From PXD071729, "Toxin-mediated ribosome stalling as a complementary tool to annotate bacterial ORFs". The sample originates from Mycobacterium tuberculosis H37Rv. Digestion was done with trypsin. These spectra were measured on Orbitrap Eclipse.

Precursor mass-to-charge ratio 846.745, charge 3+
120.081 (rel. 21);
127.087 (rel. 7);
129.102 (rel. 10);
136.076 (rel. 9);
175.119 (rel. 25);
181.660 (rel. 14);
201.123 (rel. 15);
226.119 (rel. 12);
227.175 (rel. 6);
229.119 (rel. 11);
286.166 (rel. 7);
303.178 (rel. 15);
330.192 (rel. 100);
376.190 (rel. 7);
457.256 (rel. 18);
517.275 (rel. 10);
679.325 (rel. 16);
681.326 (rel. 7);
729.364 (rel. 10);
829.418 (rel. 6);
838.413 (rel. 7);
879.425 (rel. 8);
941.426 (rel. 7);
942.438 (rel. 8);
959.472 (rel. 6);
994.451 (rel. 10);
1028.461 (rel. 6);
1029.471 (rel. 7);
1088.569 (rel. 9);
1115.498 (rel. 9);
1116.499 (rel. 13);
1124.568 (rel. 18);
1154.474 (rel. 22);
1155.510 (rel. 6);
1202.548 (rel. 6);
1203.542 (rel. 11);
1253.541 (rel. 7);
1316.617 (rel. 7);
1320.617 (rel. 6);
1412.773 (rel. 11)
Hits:
1. VLSRPGSVTEGTTVC[Carbamidomethyl]DFDEAEIR (uncertain, 60%)
Neutral mass: 2537.213 Da
Marked peaks:
120.081 (rel. 21) immonium F;
127.087 (rel. 7) unassigned;
129.102 (rel. 10) unassigned;
136.076 (rel. 9) unassigned;
175.119 (rel. 25) y1;
181.660 (rel. 14) unassigned;
201.123 (rel. 15) unassigned;
226.119 (rel. 12) unassigned;
227.175 (rel. 6) unassigned;
229.119 (rel. 11) unassigned;
286.166 (rel. 7) unassigned;
303.178 (rel. 15) unassigned;
330.192 (rel. 100) unassigned;
376.190 (rel. 7) unassigned;
457.256 (rel. 18) unassigned;
517.275 (rel. 10) unassigned;
679.325 (rel. 16) unassigned;
681.326 (rel. 7) unassigned;
729.364 (rel. 10) unassigned;
829.418 (rel. 6) unassigned;
838.413 (rel. 7) unassigned;
879.425 (rel. 8) y7;
941.426 (rel. 7) unassigned;
942.438 (rel. 8) unassigned;
959.472 (rel. 6) unassigned;
994.451 (rel. 10) y8;
1028.461 (rel. 6) unassigned;
1029.471 (rel. 7) unassigned;
1088.569 (rel. 9) unassigned;
1115.498 (rel. 9) unassigned;
1116.499 (rel. 13) unassigned;
1124.568 (rel. 18) unassigned;
1154.474 (rel. 22) y9;
1155.510 (rel. 6) unassigned;
1202.548 (rel. 6) unassigned;
1203.542 (rel. 11) unassigned;
1253.541 (rel. 7) y10;
1316.617 (rel. 7) unassigned;
1320.617 (rel. 6) unassigned;
1412.773 (rel. 11) unassigned